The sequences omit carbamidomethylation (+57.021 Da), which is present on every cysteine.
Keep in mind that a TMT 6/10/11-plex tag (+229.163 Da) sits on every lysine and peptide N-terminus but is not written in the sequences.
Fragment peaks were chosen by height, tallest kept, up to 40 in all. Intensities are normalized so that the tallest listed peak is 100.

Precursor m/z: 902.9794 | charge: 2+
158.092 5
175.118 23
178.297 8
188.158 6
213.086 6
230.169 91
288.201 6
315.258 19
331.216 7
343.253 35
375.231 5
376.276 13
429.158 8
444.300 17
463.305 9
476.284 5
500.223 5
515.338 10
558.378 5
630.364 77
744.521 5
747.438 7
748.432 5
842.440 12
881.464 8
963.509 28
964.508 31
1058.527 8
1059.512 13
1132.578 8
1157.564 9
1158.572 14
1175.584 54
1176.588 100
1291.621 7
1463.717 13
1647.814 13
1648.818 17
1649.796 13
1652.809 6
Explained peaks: 175.118 [y1]; 288.201 [y2]; 375.231 [y3]; 476.284 [y4]; 747.438 [y7]; 963.509 [y9]; 1175.584 [y11]; 343.253 [b1]; 444.300 [b2]; 515.338 [b3]; 630.364 [b4]; 842.440 [b6]; 1058.527 [b8]; 158.092 [y1-NH3]; 1157.564 [y11-H2O]; 315.258 [a1]; 213.086 [internal DP]; 429.158 [internal PDSE]; 230.169 [cleaved tag]; 964.508 [y9 M+1]
Suggested sequence: LTADPDSEVATTSLR [0.99]
Elemental formula: C73[13C]4H130N19[15N]O29
Precursor mass error: +1.4 ppm
Bonds covered: 10 of 14
Observed mass: 1803.944 Da
Order not fixed by the main ion series: P5-D6, S7-E8, V9-T11

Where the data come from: Species in the dataset: Homo sapiens and Mus musculus. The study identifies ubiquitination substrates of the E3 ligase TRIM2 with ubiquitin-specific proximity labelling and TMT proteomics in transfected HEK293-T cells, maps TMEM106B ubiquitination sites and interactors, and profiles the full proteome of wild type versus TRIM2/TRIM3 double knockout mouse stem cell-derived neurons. Sample conditions: method: TMT isobaric labelling, high pH reversed-phase fractionation, nanoLC-MS/MS DDA; fraction: fraction 7. The protease here was trypsin. Precursors were fragmented using HCD.